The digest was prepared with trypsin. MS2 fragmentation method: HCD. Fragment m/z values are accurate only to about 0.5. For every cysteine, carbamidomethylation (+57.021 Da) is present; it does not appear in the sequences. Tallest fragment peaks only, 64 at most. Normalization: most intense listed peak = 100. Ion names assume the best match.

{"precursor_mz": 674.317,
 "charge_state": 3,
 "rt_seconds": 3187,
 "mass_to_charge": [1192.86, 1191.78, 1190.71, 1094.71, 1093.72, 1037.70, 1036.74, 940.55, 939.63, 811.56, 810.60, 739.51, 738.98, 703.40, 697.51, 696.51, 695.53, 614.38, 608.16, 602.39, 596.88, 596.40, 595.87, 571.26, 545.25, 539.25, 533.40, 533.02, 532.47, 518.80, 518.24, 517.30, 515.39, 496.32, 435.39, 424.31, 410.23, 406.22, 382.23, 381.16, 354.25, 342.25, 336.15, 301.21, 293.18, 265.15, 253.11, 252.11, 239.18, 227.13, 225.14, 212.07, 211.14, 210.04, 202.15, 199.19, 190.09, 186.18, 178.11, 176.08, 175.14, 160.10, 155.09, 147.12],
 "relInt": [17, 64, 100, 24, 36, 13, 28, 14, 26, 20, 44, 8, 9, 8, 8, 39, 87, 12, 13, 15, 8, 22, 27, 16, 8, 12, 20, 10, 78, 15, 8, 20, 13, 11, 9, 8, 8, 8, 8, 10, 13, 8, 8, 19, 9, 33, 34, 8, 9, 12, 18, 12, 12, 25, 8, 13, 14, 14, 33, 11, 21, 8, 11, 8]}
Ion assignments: 175.14 y(1), 265.15 a(2), 293.18 b(2), 435.39 y(3), 515.39 y(4)-NH3, 517.30 a(4), 518.80 y(8)^2+, 532.47 y(4), 545.25 b(4), 595.87 y(10)^2+, 695.53 y(5), 696.51 y(5) isotope, 703.40 b(6), 738.98 y(13)^2+, 810.60 y(6), 811.56 y(6) isotope, 939.63 y(7), 940.55 y(7) isotope, 1036.74 y(8), 1037.70 y(8) isotope, 1093.72 y(9), 1094.71 y(9) isotope, 1190.71 y(10), 1191.78 y(10) isotope
Best match: YEDHTGKPGPEDYPLFR [confident]
Molecular formula: C92H129N23O29
Intensity explained: 59%
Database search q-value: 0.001
Specificity: one end was not made by the enzyme